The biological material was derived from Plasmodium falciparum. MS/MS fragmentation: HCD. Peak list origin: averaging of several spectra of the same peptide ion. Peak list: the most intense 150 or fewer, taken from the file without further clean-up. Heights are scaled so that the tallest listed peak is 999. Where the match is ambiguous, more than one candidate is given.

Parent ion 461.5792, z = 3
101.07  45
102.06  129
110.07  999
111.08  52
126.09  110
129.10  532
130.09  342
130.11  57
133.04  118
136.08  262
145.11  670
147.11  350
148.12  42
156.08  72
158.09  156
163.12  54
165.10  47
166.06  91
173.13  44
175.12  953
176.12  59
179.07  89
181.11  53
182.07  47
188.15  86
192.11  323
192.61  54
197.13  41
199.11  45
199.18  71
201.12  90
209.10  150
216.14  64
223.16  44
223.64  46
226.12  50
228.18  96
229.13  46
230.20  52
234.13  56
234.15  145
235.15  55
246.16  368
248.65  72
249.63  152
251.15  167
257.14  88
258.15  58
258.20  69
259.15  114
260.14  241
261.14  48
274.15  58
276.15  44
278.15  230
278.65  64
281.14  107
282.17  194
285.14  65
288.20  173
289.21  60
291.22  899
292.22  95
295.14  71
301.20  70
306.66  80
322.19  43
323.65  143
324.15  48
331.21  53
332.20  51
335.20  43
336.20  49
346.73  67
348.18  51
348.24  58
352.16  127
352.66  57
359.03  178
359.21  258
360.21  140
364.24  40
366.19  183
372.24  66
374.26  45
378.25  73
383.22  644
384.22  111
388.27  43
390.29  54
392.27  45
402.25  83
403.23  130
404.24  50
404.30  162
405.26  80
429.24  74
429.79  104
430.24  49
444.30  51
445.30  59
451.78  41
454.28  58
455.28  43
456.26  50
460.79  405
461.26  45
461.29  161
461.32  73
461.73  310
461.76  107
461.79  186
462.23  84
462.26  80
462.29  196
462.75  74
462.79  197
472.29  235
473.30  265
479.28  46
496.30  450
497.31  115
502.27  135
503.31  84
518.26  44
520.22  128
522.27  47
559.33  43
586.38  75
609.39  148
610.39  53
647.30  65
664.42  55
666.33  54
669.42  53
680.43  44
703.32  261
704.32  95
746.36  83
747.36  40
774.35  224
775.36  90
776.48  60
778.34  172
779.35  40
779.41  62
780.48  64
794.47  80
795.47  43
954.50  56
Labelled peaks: 175.12 y1 +R, 246.16 y2 +A, 383.22 y3 +H, 192.11 y3^2+, 496.30 y4 +I, 248.65 y4^2+, 609.39 y5 +L, 680.43 y6 +A, 794.47 y8 +GG, 954.50 y9 +C[Carbamidomethyl], 282.17 b1 +[iTRAQ4plex]-H, 429.24 b2 +F, 295.14 b3^2+ +C[Carbamidomethyl], 323.65 b4^2+ +G, 703.32 b5 +G, 352.16 b5^2+, 774.35 b6 +A, 158.09 y1-NH3, 229.13 y2-NH3, 366.19 y3-NH3, 479.28 y4-NH3, 746.36 a6, 322.19 internal IHA, 364.24 internal LIH, 110.07 H immonium, 133.04 C(cam) immonium, 145.11 intact tag, 111.08 H immonium 13C, 176.12 y1 13C, 192.61 y3^2+ 13C, 324.15 b4^2+ 13C, 352.66 b5^2+ 13C, 384.22 y3 13C, 497.31 y4 13C, 610.39 y5 13C, 704.32 b5 13C, 747.36 a6 13C, 775.36 b6 13C, 795.47 y8 13C
Possible peptides:
* [iTRAQ4plex]-HFC[Carbamidomethyl]GGALIHAR: 0.99
Modifications: an iTRAQ 4-plex tag on the N-terminus and carbamidomethylation on C3
Backbone bonds with an ion: 10 of 10
Residues the ladder does not order: none